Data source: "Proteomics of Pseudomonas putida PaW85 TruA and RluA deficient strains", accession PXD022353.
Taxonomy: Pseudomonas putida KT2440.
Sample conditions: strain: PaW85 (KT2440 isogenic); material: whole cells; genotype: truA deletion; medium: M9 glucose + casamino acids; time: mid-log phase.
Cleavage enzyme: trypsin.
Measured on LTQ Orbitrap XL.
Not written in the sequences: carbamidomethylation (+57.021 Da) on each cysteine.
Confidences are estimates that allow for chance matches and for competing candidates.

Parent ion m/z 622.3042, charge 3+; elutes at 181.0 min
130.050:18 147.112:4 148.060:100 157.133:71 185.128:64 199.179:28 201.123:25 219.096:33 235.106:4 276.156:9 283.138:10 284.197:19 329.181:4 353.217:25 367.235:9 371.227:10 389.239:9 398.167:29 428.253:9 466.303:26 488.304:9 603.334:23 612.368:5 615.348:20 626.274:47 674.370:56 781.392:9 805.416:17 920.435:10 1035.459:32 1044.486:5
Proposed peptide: ILGPSFAQDDM(ox)ADVIEK - 75%; or ILGP(ox)SFAQDDMADVIEK - 25%
Protein: Sulphite reductase hemoprotein, beta subunit (cysI, Q88KB9)
Species: Pseudomonas putida
Measured neutral mass: 1863.891 Da
Peak identities for the leading candidate: 147.112 = y1 | 199.179 = a2 | 276.156 = y2 | 284.197 = b3 | 371.227 = y3-H2O | 389.239 = y3 | 488.304 = y4 | 603.334 = y5 | 615.348 = b6 | 674.370 = y6 | 1044.486 = b10